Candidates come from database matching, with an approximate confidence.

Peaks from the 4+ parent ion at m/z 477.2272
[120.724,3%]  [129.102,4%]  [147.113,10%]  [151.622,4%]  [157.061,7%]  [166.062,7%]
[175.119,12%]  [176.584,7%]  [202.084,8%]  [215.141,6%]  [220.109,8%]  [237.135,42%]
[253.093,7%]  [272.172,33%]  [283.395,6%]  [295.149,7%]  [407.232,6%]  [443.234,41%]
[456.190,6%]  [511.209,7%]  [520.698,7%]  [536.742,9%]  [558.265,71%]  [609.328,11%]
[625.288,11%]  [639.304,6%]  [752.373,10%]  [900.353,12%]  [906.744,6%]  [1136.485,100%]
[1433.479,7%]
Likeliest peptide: VHLENM[Oxidation]GSHDIVDGNPR (prob. 90%)
Modifications: oxidation on M6
Monoisotopic mass: 1904.8799 Da
Bond coverage: 7 of 16
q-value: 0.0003
Observed mass: 1904.880 Da
Fragment annotation: 175.119 (y1), 237.135 (b2), 253.093 (int(HD)), 272.172 (y2), 443.234 (y4), 558.265 (y5), 625.288 (b11 2+), 1136.485 (b10)

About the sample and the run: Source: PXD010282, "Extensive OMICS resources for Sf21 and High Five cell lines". The study covers Spodoptera frugiperda and Trichoplusia ni. Experimental condition: strain: High Five; material: cells; extract: tryptic peptides, high pH reversed-phase prefractionated; method: MaxQuant Andromeda peak list, HCD FTMS. Enzyme: trypsin. Fragments with a clear isotope pattern were recalculated as singly charged ions.